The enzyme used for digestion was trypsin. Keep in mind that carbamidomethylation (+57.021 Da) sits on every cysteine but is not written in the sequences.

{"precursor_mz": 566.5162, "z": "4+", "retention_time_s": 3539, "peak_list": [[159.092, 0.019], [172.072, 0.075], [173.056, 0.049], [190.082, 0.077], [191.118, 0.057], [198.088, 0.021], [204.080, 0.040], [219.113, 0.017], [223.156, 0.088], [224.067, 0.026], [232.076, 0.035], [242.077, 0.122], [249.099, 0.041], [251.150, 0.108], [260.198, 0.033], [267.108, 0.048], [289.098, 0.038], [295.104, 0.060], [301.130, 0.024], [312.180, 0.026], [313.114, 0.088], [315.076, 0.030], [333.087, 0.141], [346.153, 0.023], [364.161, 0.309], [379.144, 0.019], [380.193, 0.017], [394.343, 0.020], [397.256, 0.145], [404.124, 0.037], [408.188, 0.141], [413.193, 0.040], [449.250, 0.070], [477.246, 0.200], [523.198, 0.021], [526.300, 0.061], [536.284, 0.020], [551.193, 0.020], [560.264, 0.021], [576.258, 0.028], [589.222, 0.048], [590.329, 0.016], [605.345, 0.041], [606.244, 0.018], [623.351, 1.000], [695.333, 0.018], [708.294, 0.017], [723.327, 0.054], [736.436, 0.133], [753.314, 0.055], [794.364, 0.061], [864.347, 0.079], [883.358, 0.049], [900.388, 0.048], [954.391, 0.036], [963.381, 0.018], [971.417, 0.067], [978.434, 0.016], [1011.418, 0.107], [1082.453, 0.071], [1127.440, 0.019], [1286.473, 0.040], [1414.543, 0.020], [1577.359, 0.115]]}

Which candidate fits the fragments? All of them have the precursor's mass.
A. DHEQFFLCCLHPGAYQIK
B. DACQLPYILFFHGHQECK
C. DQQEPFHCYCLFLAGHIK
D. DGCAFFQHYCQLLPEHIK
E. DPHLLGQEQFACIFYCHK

D, DGCAFFQHYCQLLPEHIK. Per candidate, the matched b and y ions number 1 for A, 0 for B, 2 for C, 13 for D and 0 for E.

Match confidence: high, 99%
Fragment annotation:
b2: 173.056
y2: 260.198
int. GCA: 289.098
y5^2: 312.180
b3-H2O: 315.076
b3: 333.087
int. PEH-H2O: 346.153
int. PEH: 364.161
int. CAF: 379.144
int. EHI: 380.193
y3: 397.256
b4: 404.124
int. FQH: 413.193
int. LPEH: 477.246
a5: 523.198
y4: 526.300
b5: 551.193
int. FFQH: 560.264
int. FQHY: 576.258
int. QHYC: 589.222
y5-H2O: 605.345
y5: 623.351
y6: 736.436
b8: 963.381
b10: 1286.473
b11: 1414.543